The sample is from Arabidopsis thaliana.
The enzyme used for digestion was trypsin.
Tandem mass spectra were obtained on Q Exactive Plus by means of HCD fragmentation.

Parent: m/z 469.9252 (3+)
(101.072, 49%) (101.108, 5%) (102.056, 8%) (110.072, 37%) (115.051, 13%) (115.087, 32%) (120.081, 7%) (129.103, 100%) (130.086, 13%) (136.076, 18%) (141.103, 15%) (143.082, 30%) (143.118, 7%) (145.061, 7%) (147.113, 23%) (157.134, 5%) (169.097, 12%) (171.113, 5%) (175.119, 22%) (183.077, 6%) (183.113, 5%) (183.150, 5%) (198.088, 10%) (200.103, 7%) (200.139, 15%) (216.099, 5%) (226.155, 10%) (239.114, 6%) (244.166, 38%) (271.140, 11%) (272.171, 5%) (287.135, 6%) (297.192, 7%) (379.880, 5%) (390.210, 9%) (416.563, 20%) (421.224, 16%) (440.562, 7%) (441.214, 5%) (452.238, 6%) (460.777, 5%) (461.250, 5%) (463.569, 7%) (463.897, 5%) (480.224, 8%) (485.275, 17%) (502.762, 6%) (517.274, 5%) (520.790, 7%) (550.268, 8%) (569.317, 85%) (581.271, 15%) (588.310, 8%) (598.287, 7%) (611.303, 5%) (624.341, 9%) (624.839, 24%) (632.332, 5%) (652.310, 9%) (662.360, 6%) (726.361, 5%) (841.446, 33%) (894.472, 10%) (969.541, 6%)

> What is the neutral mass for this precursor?
Using (m/z − 1.00728) × 3, the mass is 1406.754 Da.

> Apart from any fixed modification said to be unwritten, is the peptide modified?
Yes. Modification(s): a diglycine remnant of ubiquitin on K8.

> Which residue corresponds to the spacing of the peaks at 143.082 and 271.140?
For a gap of 128.058, the match is glutamine (Q), with residue mass 128.059.

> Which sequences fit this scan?
AAQPAKPK(+114.04)EEPK
Assignment confidence: 99%
Close rivals: none in contention

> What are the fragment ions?
101.072,imm Q
101.108,imm K
102.056,imm E
115.087,a2
129.103,y1-H2O
130.086,y1-NH3
143.082,b2
147.113,y1
226.155,y2-H2O
244.166,y2
271.140,b3
297.192,int PAK
379.880,y9+++
421.224,y6++
485.275,y7++
520.790,y8++
569.317,y9++
598.287,int PK(+114.04)EE
624.341,y10-H2O++
624.839,y10-NH3++
841.446,y6
969.541,y7